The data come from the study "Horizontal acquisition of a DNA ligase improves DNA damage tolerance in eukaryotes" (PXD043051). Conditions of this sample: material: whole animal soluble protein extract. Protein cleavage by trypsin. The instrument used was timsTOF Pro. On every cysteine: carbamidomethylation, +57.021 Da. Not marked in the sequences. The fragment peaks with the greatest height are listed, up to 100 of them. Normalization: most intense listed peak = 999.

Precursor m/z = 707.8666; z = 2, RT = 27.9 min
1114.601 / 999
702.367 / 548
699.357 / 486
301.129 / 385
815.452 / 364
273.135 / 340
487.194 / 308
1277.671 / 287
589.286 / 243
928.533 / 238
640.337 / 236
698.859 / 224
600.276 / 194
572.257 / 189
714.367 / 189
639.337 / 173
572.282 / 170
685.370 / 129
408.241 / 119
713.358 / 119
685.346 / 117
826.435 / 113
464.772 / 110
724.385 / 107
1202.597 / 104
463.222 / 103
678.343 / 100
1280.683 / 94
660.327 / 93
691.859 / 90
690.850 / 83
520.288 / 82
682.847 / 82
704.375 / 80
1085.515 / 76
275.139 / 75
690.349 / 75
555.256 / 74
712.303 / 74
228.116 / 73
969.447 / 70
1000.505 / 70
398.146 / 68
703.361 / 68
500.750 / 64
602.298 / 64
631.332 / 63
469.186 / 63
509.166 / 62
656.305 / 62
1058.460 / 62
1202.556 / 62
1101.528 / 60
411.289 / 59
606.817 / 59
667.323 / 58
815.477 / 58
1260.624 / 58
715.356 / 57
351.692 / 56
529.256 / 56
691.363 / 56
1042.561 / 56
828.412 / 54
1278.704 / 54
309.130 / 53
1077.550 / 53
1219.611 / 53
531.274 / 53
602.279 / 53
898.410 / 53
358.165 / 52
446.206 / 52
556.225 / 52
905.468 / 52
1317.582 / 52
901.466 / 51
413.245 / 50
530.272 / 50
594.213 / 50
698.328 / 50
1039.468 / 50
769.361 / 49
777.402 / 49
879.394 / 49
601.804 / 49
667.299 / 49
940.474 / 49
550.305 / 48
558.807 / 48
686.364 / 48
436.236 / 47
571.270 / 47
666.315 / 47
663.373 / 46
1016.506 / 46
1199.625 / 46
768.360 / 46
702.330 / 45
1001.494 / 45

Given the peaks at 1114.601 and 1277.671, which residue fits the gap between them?
For a gap of 163.070, the match is tyrosine (Y), with residue mass 163.063.

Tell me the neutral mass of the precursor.
Evaluating 2 × (m/z − 1.00728) gives 1413.719 Da.

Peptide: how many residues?
Its length is 11 residues.

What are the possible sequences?
HYGEIIIHNYR
Est. probability: 99%

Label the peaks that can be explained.
273.135 a2
301.129 b2
351.692 y5^2
463.222 internal YGEI
464.772 y7^2
469.186 b4-H2O
487.194 b4
520.288 y8-H2O^2
530.272 b9-H2O^2
571.270 y4-H2O
572.257 y4-NH3
572.282 a5
589.286 y4
600.276 b5
639.337 y10^2
685.346 y5-NH3
685.370 a6
698.859 precursor-H2O^2
699.357 precursor-NH3^2
702.367 y5
713.358 b6
815.452 y6
826.435 b7
928.533 y7
1077.550 b9
1114.601 y9
1260.624 y10-NH3
1277.671 y10